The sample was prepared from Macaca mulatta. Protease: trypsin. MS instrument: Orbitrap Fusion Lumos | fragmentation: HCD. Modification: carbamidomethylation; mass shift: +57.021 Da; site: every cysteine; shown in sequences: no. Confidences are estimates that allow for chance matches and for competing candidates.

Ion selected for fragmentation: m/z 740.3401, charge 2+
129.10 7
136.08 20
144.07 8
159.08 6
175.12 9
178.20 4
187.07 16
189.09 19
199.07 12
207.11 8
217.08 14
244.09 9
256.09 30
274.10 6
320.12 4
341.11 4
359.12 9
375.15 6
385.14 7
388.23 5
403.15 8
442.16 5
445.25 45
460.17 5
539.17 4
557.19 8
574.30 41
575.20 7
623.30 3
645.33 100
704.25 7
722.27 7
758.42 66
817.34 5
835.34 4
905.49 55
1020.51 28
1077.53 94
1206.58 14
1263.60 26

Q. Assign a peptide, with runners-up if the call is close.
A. DTGEGDFLAEGGGVR - 99%

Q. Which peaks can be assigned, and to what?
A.
159.08 TG internal
175.12 y1
187.07 GE internal
189.09 a2
199.07 b2-H2O
217.08 b2
244.09 GEG internal
256.09 b3-H2O
274.10 b3
320.12 GDF internal
359.12 GEGD internal
375.15 a4
385.14 b4-H2O
388.23 y4
403.15 b4
442.16 b5-H2O
445.25 y5
460.17 b5
557.19 b6-H2O
574.30 y6
575.20 b6
623.30 y13-H2O++
645.33 y7
704.25 b7-H2O
722.27 b7
758.42 y8
817.34 b8-H2O
835.34 b8
905.49 y9
1020.51 y10
1077.53 y11
1206.58 y12
1263.60 y13

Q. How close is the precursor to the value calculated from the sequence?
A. Expected m/z 740.3392; deviation +1.3 ppm.

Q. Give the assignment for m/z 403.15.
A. For m/z 403.15, the assignment is b4: the first 4 residues (DTGE), charge 1+.

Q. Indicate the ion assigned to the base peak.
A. Assignment for m/z 645.33: y7, i.e. the last 7 residues (AEGGGVR), charge 1+.